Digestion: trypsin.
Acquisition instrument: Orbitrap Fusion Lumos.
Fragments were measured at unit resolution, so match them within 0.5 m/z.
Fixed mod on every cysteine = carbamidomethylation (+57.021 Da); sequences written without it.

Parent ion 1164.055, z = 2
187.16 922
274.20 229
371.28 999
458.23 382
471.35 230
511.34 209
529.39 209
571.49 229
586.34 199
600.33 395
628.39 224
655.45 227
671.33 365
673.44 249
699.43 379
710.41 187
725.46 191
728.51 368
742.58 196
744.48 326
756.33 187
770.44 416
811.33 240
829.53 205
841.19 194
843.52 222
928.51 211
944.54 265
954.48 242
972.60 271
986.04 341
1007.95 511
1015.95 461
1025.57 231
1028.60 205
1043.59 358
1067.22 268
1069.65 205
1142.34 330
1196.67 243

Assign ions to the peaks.
y2+ +PA = 187.16, y3+ +S = 274.20, y5+ +SP = 458.23, y6+ +A = 529.39, y7+ +A = 600.33, y11+ = 928.51, b6+ = 571.49, b7+ +G = 628.39, b8+ +A = 699.43, b9+ +A = 770.44, b11+ +SD = 972.60, b12+ +A = 1043.59, y6-H2O+ = 511.34, b11-H2O+ = 954.48, b12-H2O+ = 1025.57, a10+ = 829.53, a11+ = 944.54, y4+ or b4+ = 371.28

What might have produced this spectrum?
VAEAVTGAASDAVADAGAAEAASPSPA
Est. probability: 99%

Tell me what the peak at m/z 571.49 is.
At m/z 571.49 the ion is b6+, which denotes the first 6 residues (VAEAVT), charge 1+.

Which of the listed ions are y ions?
y2, y3, y5, y6, y7 and y11.

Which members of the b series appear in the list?
b6, b7, b8, b9, b11 and b12.